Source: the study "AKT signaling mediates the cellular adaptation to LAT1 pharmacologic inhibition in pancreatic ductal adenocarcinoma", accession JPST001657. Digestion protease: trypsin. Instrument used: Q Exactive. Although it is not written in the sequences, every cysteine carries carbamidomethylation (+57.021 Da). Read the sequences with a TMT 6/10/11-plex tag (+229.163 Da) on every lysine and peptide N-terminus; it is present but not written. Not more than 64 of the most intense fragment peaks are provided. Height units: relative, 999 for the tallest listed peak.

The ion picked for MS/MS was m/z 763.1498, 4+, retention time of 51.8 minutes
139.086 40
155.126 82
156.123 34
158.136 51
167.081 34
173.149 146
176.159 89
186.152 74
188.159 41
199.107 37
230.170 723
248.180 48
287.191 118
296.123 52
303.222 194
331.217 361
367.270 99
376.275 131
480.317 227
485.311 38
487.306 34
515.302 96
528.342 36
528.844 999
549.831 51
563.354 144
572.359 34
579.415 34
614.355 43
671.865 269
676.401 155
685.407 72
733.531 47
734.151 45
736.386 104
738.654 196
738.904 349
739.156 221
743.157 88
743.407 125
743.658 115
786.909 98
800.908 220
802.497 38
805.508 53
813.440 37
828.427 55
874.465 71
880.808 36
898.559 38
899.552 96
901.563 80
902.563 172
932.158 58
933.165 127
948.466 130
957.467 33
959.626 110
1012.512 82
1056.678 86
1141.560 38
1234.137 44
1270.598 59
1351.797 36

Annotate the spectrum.
y1 +K = 376.275 | y2 +K = 733.531 | y2^2 = 367.270 | y4 +PE = 959.626 | y4^2 = 480.317 | y5 +P = 1056.678 | y5^2 = 528.844 | b1 +T = 331.217 | b3 +PS = 515.302 | b5^2 +PK = 485.311 | b6^2 +E = 549.831 | b7^2 +E = 614.355 | b8^2 +D = 671.865 | b9^2 +E = 736.386 | b10^2 +E = 800.908 | y6-98^2 = 563.354 | y8-98 = 1351.797 | y8-98^2 = 676.401 | b13-98^2 = 948.466 | a1 = 303.222 | a3 = 487.306 | precursor-98^4 = 738.654 | int PKEED = 828.427 | int PKEEDE = 957.467 | intact tag = 230.170 | precursor-98^4 isotope = 738.904 | precursor-98^4 2nd isotope = 739.156

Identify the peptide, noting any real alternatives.
TPSPKEEDEEPES[Phospho]PPEKK
How sure: 99%
Alternative assignments: none

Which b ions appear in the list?
b1, b3, b5, b6, b7, b8, b9 and b10.